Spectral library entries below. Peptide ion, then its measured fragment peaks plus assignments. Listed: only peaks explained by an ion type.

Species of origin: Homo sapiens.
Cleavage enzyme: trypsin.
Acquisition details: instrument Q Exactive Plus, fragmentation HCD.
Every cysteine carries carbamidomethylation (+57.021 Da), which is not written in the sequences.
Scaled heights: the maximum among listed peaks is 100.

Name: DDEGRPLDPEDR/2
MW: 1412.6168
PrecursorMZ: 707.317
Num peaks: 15
102.055 18 Imm-E
112.087 4 Imm-R-NH3
175.119 34 y1
213.086 8 internal DP
227.102 4 internal PE
231.060 6 b2
290.146 23 y2
343.173 4 internal EGR
499.217 4 y4-NH3
516.241 100 y4
573.225 6 b5
592.287 8 y10++
783.359 7 b7
841.404 11 y7
898.390 66 b8
Estimated confidence: confident, 99%